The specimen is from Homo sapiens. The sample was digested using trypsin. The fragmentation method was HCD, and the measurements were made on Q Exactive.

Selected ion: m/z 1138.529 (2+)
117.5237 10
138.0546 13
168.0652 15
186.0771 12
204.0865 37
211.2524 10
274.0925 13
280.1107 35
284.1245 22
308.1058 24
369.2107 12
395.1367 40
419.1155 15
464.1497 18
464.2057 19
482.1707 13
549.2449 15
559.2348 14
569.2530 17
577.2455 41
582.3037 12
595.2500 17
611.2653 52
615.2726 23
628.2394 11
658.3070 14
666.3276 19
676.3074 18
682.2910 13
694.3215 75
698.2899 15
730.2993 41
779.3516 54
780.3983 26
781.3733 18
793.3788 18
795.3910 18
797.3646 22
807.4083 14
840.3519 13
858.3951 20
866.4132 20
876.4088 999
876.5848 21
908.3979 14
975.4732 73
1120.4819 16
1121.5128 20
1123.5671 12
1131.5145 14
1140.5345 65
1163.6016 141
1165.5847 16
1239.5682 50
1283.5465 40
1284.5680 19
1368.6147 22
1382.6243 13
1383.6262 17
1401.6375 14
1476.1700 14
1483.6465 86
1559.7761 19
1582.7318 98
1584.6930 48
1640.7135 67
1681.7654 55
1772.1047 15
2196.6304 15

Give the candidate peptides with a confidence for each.
C[+57.0215]FSSLVVDETYVPPAFSDDK (firm)

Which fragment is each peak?
y8 = 876.4088, y14 = 1582.7318, y13 = 1483.6465, b6 = 694.3215, y9 = 975.4732, y15 = 1681.7654, y7 = 779.3516, y5 = 611.2653, y11 = 1239.5682, b5-18 = 577.2455, b3 = 395.1367, b11-18 = 1283.5465, a2 = 280.1107, b2 = 308.1058, internal PPAFSD = 615.2726, y12 = 1368.6147, y8-18 = 858.3951, y10-17 = 1121.5128, y4 = 464.2057, a6 = 666.3276, b7 = 793.3788, b4-18 = 464.1497, b6-18 = 676.3074, b12-18+i = 1383.6262, b5 = 595.2500, b10-18 = 1120.4819, b8 = 908.3979, b4 = 482.1707, y6 = 682.2910, b12-18 = 1382.6243

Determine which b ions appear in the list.
b2, b3, b4, b5, b6, b7 and b8.